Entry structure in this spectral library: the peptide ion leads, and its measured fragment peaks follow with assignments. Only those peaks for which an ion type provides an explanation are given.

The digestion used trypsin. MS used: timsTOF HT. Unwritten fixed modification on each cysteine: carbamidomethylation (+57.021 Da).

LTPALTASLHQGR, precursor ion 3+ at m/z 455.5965
282.184 6 PAL internal
360.202 20 y3
365.220 4 b4-H2O
383.233 4 b4
384.216 46 y11+++
482.773 6 y9-H2O++
497.261 39 y4
518.788 11 y10-NH3++
527.296 27 y10++
610.341 15 y5
626.344 7 y12++
697.372 39 y6
750.402 5 y7-H2O
768.414 36 y7
869.458 100 y8
982.542 62 y9
1053.581 9 y10
1132.610 9 y11-H2O
1150.635 45 y11
1251.684 12 y12
Estimated confidence: 0.99

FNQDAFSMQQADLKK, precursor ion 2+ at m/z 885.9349
388.290 2 y3
488.182 1 b4-NH3
505.203 3 b4
559.212 1 b5-NH3
702.414 2 y6
723.306 1 b6
812.395 1 y14++
830.482 1 y7
876.920 5 precursor-H2O++
961.515 1 y8
1048.547 2 y9
1195.613 2 y10
1492.700 2 y13-NH3
1509.736 3 y13
1770.852 100 precursor
Estimated confidence: 0.99